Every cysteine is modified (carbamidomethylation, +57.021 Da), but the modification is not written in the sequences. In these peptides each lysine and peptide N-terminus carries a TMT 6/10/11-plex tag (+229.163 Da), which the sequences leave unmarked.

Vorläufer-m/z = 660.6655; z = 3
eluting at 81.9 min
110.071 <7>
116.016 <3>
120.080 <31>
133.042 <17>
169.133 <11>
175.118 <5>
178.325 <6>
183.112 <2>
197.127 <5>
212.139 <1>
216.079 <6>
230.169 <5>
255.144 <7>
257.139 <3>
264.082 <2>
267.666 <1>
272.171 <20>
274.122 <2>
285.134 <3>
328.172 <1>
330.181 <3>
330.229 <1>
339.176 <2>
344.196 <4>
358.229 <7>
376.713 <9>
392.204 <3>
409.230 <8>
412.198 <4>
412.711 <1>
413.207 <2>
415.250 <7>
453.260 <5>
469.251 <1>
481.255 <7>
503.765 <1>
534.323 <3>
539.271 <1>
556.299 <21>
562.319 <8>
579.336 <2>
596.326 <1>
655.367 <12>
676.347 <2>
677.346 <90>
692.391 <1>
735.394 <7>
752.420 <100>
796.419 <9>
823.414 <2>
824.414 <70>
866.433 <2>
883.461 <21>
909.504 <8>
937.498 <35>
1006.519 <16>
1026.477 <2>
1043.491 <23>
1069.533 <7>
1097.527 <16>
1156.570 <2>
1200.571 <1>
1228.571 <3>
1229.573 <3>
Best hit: QGFDFLCMPVFHPR
Posterior probability: 0.99
Alternative assignments: none
Modifications: only the fixed ones
Molecular formula: C89[13C]4H135N22[15N]O21S2
Calculated monoisotopic mass: 1978.9749 Da
Matched intensity: 90%
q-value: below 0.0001
Order not fixed by the main ion series: none
Peak identities: 110.071 = H immonium, 120.080 = F immonium, 133.042 = C(cam) immonium, 169.133 = internal PV-CO, 175.118 = y_1, 197.127 = internal PV, 230.169 = tag ion, 255.144 = y_2-NH3, 257.139 = internal FH-CO, 272.171 = y_2, 274.122 = internal LC, 285.134 = internal FH, 328.172 = internal MPV, 344.196 = internal PVF, 358.229 = b_1, 376.713 = y_6(2+), 392.204 = y_3-NH3, 409.230 = y_3, 415.250 = b_2, 481.255 = internal PVFH, 534.323 = a_3, 539.271 = y_4-NH3, 556.299 = y_4, 562.319 = b_3, 655.367 = y_5, 677.346 = b_4, 735.394 = y_6-NH3, 752.420 = y_6, 796.419 = a_5, 824.414 = b_5, 866.433 = y_7-NH3, 883.461 = y_7, 909.504 = a_6, 937.498 = b_6, 1043.491 = y_8, 1069.533 = a_7, 1097.527 = b_7, 1156.570 = y_9, 1200.571 = a_8, 1228.571 = b_8, 1229.573 = b_8 isotope

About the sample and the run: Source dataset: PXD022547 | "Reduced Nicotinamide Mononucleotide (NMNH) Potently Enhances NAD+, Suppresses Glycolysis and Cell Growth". The biological material was derived from Homo sapiens. Experimental condition: material: cultured cells. Digestion protease: trypsin. Fragmentation: HCD; instrument: Orbitrap Fusion Lumos.